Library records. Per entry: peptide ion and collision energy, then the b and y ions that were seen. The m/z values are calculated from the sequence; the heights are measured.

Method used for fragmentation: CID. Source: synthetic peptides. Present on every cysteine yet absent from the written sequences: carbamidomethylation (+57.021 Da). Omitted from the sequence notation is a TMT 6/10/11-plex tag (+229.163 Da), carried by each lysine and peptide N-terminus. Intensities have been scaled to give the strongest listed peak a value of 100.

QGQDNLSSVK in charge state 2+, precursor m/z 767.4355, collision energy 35
(358.229, 20.0) [b_1],
(376.276, 43.0) [y_1],
(415.250, 8.0) [b_2],
(475.344, 14.0) [y_2],
(543.309, 13.0) [b_3],
(560.314, 3.0) [y_8^2],
(562.376, 21.0) [y_3],
(588.825, 3.0) [y_9^2],
(649.408, 31.0) [y_4],
(658.336, 100.0) [b_4],
(772.379, 12.0) [b_5],
(876.535, 90.0) [y_6],
(885.463, 20.0) [b_6],
(972.495, 14.0) [b_7],
(991.562, 17.0) [y_7],
(1059.527, 11.0) [b_8],
(1119.621, 5.0) [y_8],
(1158.595, 18.0) [b_9],
(1176.642, 38.0) [y_9]

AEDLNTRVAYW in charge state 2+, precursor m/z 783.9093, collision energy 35
(301.207, 7.0) [b_1],
(368.160, 6.0) [y_2],
(430.250, 14.0) [b_2],
(515.280, 17.0) [b_7^2],
(545.277, 88.0) [b_3],
(564.814, 7.0) [b_8^2],
(600.333, 22.0) [b_9^2],
(658.361, 11.0) [b_4],
(681.864, 45.0) [b_10^2],
(694.367, 4.0) [y_5],
(772.404, 13.0) [b_5],
(795.415, 6.0) [y_6],
(873.452, 4.0) [b_6],
(909.458, 8.0) [y_7],
(1022.542, 100.0) [y_8],
(1029.553, 2.0) [b_7],
(1128.621, 1.0) [b_8],
(1137.569, 17.0) [y_9],
(1199.658, 5.0) [b_9],
(1266.611, 13.0) [y_10],
(1362.721, 2.0) [b_10]

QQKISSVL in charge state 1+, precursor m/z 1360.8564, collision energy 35
(486.287, 5.0) [b_2],
(843.545, 57.0) [b_3],
(875.576, 8.0) [y_6],
(956.629, 56.0) [b_4],
(1003.635, 14.0) [y_7],
(1043.661, 30.0) [b_5],
(1130.693, 52.0) [b_6],
(1229.762, 100.0) [b_7]

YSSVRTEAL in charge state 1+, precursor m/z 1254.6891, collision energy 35
(393.234, 5.0) [b_1],
(480.266, 6.0) [b_2],
(567.298, 15.0) [b_3],
(589.330, 4.0) [y_5],
(666.366, 11.0) [b_4],
(688.399, 8.0) [y_6],
(775.431, 6.0) [y_7],
(822.467, 23.0) [b_5],
(862.463, 9.0) [y_8],
(923.515, 12.0) [b_6],
(1052.557, 100.0) [b_7],
(1123.594, 32.0) [b_8]

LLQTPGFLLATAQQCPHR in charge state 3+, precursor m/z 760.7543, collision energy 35
(285.134, 2.0) [y_4^2],
(312.178, 4.0) [y_2],
(343.254, 16.0) [b_1],
(349.164, 4.0) [y_5^2],
(409.231, 54.0) [y_3],
(413.193, 8.0) [y_6^2],
(448.711, 6.0) [y_7^2],
(456.338, 14.0) [b_2],
(499.235, 16.0) [y_8^2],
(534.754, 26.0) [y_9^2],
(569.261, 60.0) [y_4],
(584.397, 54.0) [b_3],
(591.296, 20.0) [y_10^2],
(647.838, 30.0) [y_11^2],
(685.445, 96.0) [b_4],
(697.320, 84.0) [y_5],
(721.372, 44.0) [y_12^2],
(749.883, 56.0) [y_13^2],
(782.497, 8.0) [b_5],
(798.409, 10.0) [y_14^2],
(825.378, 100.0) [y_6],
(839.519, 52.0) [b_6],
(848.933, 10.0) [y_15^2],
(896.416, 84.0) [y_7],
(912.962, 10.0) [y_16^2],
(969.504, 18.0) [y_17^2],
(986.587, 82.0) [b_7],
(997.463, 92.0) [y_8],
(1053.572, 74.0) [b_17^2],
(1068.500, 72.0) [y_9],
(1099.671, 72.0) [b_8],
(1181.584, 20.0) [y_10],
(1212.755, 28.0) [b_9],
(1283.792, 16.0) [b_10],
(1294.668, 6.0) [y_11],
(1384.840, 6.0) [b_11],
(1455.877, 4.0) [b_12]

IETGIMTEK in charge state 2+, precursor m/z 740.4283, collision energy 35
(343.254, 47.1) [b_1],
(376.276, 100.0) [y_1],
(454.260, 2.4) [y_6^2],
(472.297, 92.9) [b_2],
(505.318, 36.5) [y_2],
(569.305, 4.7) [y_8^2],
(573.345, 41.2) [b_3],
(606.366, 56.5) [y_3],
(630.366, 68.2) [b_4],
(737.406, 1.2) [y_4],
(743.450, 9.4) [b_5],
(850.491, 20.0) [y_5],
(874.491, 41.2) [b_6],
(907.512, 68.2) [y_6],
(975.538, 18.8) [b_7],
(1008.560, 87.1) [y_7],
(1104.581, 64.7) [b_8],
(1137.602, 83.5) [y_8]

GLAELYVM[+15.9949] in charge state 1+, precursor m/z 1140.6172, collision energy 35
(400.276, 4.0) [b_2],
(471.313, 7.0) [b_3],
(600.355, 33.0) [b_4],
(713.440, 46.0) [b_5],
(876.503, 90.0) [b_6],
(975.571, 100.0) [b_7]

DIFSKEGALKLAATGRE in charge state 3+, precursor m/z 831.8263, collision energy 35
(345.197, 18.1) [b_1],
(361.183, 2.1) [y_3],
(458.281, 6.4) [b_2],
(462.231, 3.2) [y_4],
(525.323, 4.3) [b_5^2],
(533.268, 5.3) [y_5],
(537.827, 2.1) [y_8^2],
(589.845, 9.6) [b_6^2],
(594.369, 7.4) [y_9^2],
(604.305, 10.6) [y_6],
(605.350, 6.4) [b_3],
(618.355, 6.4) [b_7^2],
(629.888, 8.5) [y_10^2],
(653.874, 6.4) [b_8^2],
(658.398, 17.0) [y_11^2],
(692.382, 5.3) [b_4],
(710.416, 6.4) [b_9^2],
(717.389, 100.0) [y_7],
(722.920, 6.4) [y_12^2],
(889.045, 21.3) [b_10^2],
(901.549, 6.4) [y_13^2],
(945.587, 23.4) [b_11^2],
(981.106, 10.6) [b_12^2],
(1016.624, 9.6) [b_13^2],
(1018.599, 9.6) [y_15^2],
(1049.640, 3.2) [b_5],
(1067.148, 6.4) [b_14^2],
(1074.647, 27.7) [y_8],
(1095.659, 9.6) [b_15^2],
(1173.709, 2.1) [b_16^2],
(1178.682, 10.6) [b_6],
(1187.731, 4.3) [y_9],
(1235.704, 2.1) [b_7],
(1258.768, 2.1) [y_10],
(1306.741, 2.1) [b_8],
(1315.790, 6.4) [y_11],
(1419.825, 2.1) [b_9],
(1444.832, 2.1) [y_12]

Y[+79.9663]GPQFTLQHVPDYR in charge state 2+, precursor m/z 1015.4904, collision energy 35
(338.182, 77.0) [y_2],
(453.209, 4.0) [y_3],
(457.728, 2.0) [y_7^2],
(473.200, 34.0) [b_1],
(514.270, 5.0) [y_8^2],
(530.221, 8.0) [b_2],
(550.262, 47.0) [y_4],
(564.793, 2.0) [y_9^2],
(627.274, 5.0) [b_3],
(638.328, 2.0) [y_10^2],
(649.330, 13.0) [y_5],
(691.329, 7.0) [b_9^2],
(702.357, 14.0) [y_11^2],
(740.863, 10.0) [b_10^2],
(750.883, 2.0) [y_12^2],
(755.333, 19.0) [b_4],
(786.389, 40.0) [y_6],
(789.389, 4.0) [b_11^2],
(846.903, 11.0) [b_12^2],
(902.401, 26.0) [b_5],
(914.448, 14.0) [y_7],
(928.435, 28.0) [b_13^2],
(1003.449, 12.0) [b_6],
(1027.532, 15.0) [y_8],
(1116.533, 5.0) [b_7],
(1128.580, 12.0) [y_9],
(1244.591, 30.0) [b_8],
(1275.648, 12.0) [y_10],
(1381.650, 25.0) [b_9],
(1403.707, 4.0) [y_11],
(1480.719, 98.0) [b_10],
(1500.759, 6.0) [y_12],
(1557.781, 12.0) [y_13],
(1577.771, 4.0) [b_11],
(1692.798, 100.0) [b_12],
(1855.862, 10.0) [b_13]

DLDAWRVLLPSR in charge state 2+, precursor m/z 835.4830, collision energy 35
(342.724, 2.0) [y_6^2],
(345.197, 6.0) [b_1],
(359.204, 6.0) [y_3],
(458.281, 2.0) [b_2],
(472.288, 3.0) [y_4],
(549.333, 42.0) [y_9^2],
(573.308, 31.0) [b_3],
(585.372, 4.0) [y_5],
(599.843, 4.0) [b_8^2],
(606.846, 2.0) [y_10^2],
(644.345, 3.0) [b_4],
(656.385, 6.0) [b_9^2],
(663.388, 100.0) [y_11^2],
(684.440, 6.0) [y_6],
(704.911, 3.0) [b_10^2],
(748.427, 7.0) [b_11^2],
(986.526, 2.0) [b_6],
(1026.621, 1.0) [y_8],
(1085.594, 1.0) [b_7],
(1097.658, 19.0) [y_9],
(1198.678, 3.0) [b_8],
(1212.685, 1.0) [y_10],
(1311.762, 8.0) [b_9],
(1325.769, 3.0) [y_11],
(1495.847, 4.0) [b_11]

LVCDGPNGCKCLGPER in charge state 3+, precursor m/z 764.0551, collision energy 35
(343.254, 15.4) [b_1],
(401.214, 1.1) [y_3],
(442.323, 7.7) [b_2],
(458.236, 4.4) [y_4],
(544.808, 2.2) [y_7^2],
(571.320, 3.3) [y_5],
(602.353, 3.3) [b_3],
(624.823, 2.2) [y_8^2],
(653.334, 6.6) [y_9^2],
(717.380, 91.2) [b_4],
(731.350, 9.9) [y_6],
(774.402, 3.3) [b_5],
(780.407, 3.3) [b_10^2],
(787.392, 100.0) [y_12^2],
(844.906, 2.2) [y_13^2],
(860.423, 5.5) [b_11^2],
(871.455, 2.2) [b_6],
(916.965, 4.4) [b_12^2],
(924.921, 4.4) [y_14^2],
(945.475, 8.8) [b_13^2],
(974.455, 13.2) [y_15^2],
(985.497, 2.2) [b_7],
(1058.523, 19.8) [b_15^2],
(1088.608, 1.1) [y_7],
(1419.703, 3.3) [y_10]